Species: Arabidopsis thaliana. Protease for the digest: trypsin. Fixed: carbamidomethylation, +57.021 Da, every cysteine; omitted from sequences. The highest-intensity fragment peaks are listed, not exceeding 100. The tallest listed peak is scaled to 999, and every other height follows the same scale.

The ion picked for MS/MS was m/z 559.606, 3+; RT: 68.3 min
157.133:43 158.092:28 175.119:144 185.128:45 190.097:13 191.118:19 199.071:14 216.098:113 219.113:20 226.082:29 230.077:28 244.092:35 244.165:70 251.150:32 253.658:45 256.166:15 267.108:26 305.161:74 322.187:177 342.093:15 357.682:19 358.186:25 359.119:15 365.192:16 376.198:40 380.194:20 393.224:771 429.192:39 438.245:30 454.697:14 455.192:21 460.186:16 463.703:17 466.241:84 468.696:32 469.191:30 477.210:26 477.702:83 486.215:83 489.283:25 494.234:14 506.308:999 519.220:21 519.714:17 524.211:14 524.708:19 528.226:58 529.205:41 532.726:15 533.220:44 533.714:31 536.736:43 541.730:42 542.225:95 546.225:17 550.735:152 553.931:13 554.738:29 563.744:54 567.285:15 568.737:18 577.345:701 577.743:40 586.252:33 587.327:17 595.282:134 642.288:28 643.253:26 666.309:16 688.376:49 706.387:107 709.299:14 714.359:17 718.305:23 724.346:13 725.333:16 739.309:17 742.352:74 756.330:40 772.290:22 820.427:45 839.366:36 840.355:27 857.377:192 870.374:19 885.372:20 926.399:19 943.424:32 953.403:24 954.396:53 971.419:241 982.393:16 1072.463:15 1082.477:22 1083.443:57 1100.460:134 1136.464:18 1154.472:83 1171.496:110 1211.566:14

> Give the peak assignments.
175.119 y1 +R, 322.187 y2 +F, 393.224 y3 +A, 506.308 y4 +L, 253.658 y4++, 577.345 y5 +A, 706.387 y6 +E, 820.427 y7 +N, 1211.566 y10 +EFD, 216.098 b2 +TN, 466.241 b4 +LH, 595.282 b5 +E, 742.352 b6 +F, 857.377 b7 +D, 429.192 b7++, 971.419 b8 +N, 486.215 b8++, 1100.460 b9 +E, 550.735 b9++, 1171.496 b10 +A, 586.252 b10++, 158.092 y1-NH3, 305.161 y2-NH3, 376.198 y3-NH3, 489.283 y4-NH3, 688.376 y6-H2O, 666.309 y11-NH3++, 199.071 b2-NH3, 724.346 b6-H2O, 839.366 b7-H2O, 840.355 b7-NH3, 953.403 b8-H2O, 954.396 b8-NH3, 477.210 b8-H2O++, 477.702 b8-NH3++, 1083.443 b9-NH3, 541.730 b9-H2O++, 542.225 b9-NH3++, 1154.472 b10-NH3, 577.743 b10-NH3++, 438.245 a4, 567.285 a5, 714.359 a6, 943.424 a8, 1072.463 a9, 553.931 p-NH3+++, 157.133 int(AL-CO), 185.128 int(AL), 191.118 int(AF-CO), 219.113 int(AF), 226.082 int(NE-H2O), 230.077 int(DN), 244.092 int(NE), 251.150 int(LH), 256.166 int(ALA), 267.108 int(HE), 359.119 int(DNE), 365.192 int(NLH), 380.194 int(LHE), 494.234 int(NLHE), 529.205 int(HEFD)

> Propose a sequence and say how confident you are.
TNLHEFDNEALAFR - very high, 99%